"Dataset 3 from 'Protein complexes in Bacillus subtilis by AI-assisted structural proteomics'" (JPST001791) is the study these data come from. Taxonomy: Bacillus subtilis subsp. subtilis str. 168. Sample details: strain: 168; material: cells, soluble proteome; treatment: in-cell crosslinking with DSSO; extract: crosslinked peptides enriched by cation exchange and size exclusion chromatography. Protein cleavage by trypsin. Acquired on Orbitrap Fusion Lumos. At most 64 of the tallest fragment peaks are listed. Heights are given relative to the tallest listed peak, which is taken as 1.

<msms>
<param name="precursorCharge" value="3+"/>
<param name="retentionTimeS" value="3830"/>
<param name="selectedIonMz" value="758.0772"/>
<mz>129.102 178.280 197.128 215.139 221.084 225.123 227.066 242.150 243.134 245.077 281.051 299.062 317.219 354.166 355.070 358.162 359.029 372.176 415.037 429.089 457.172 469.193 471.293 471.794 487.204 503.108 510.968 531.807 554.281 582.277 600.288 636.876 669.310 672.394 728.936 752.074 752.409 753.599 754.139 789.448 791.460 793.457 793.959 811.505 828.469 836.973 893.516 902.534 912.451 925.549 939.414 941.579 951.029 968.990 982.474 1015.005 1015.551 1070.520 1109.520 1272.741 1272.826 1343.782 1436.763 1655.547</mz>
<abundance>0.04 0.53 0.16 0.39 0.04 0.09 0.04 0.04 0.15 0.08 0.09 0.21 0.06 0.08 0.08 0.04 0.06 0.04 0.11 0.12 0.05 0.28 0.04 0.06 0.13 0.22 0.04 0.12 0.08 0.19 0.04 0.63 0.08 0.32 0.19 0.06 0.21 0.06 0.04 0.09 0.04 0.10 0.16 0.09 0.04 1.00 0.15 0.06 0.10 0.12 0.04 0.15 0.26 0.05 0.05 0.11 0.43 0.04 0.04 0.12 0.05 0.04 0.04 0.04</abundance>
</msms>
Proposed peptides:
  EIEDISELAPLHNPANIVGIK, 99%
Molecular formula: C101H166N26O33
Monoisotopic mass: 2271.2111 Da
Intensity explained: 67%
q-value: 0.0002
Species: Bacillus subtilis
Peaks accounted for:
129.102 y1-H2O
215.139 a2
225.123 b2-H2O
227.066 internal ED-H2O
243.134 b2
245.077 internal ED
317.219 y3
354.166 b3-H2O
358.162 internal IED
372.176 b3
469.193 b4-H2O
487.204 b4
531.807 y10 2+
582.277 b5-H2O
600.288 b5
636.876 y12 2+
669.310 b6-H2O
672.394 y13 2+
728.936 y14 2+
752.074 parent-H2O 3+
752.409 parent-NH3 3+
793.457 y15 2+
793.959 y15 2+ 13C
811.505 y8
836.973 y16 2+
893.516 y17 2+
925.549 y9
951.029 y18 2+
982.474 b9-H2O
1015.551 y19 2+
1272.741 y12
1343.782 y13